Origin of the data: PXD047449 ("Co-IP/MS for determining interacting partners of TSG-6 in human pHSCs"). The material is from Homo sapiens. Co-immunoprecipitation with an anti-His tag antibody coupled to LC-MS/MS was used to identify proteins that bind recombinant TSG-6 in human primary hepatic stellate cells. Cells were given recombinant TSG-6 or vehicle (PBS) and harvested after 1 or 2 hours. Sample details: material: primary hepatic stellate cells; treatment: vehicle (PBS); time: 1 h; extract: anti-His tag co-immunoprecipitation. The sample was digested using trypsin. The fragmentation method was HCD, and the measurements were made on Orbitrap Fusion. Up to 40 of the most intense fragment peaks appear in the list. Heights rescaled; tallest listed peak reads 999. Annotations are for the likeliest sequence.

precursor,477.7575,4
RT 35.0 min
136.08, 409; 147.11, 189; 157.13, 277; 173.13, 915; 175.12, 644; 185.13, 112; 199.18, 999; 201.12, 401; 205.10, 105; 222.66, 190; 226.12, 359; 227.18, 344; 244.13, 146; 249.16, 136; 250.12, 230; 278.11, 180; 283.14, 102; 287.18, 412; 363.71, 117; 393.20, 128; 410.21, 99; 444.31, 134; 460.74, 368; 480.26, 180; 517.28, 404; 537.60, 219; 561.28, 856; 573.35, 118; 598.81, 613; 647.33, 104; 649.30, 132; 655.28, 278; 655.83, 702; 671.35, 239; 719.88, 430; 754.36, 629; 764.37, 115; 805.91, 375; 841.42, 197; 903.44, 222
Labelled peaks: 175.12 [y1+] | 444.31 [y3+] | 222.66 [y3++] | 573.35 [y4+] | 287.18 [y4++] | 410.21 [y6++] | 460.74 [y7++] | 517.28 [y8++] | 598.81 [y9++] | 655.83 [y10++] | 719.88 [y11++] | 480.26 [y11+++] | 805.91 [y13++] | 537.60 [y13+++] | 841.42 [y14++] | 561.28 [y14+++] | 227.18 [b2+] | 671.35 [y5-NH3+] | 903.44 [y7-NH3+] | 199.18 [a2+] | 157.13 [internal LA-CO] | 185.13 [internal LA] | 244.13 [internal DK] | 250.12 [internal NY-CO] | 278.11 [internal NY] | 136.08 [immonium Y]
Proposed peptides:
* ILAGDKNYITMDELRR (prob. 0.99)
Monoisotopic mass: 1906.9935 Da
Precursor error: +3.9 ppm
Bonds covered: 11 of 15
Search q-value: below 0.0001
Protein match: Alpha-actinin-1 (ACTN1, P12814)
Location: 835-850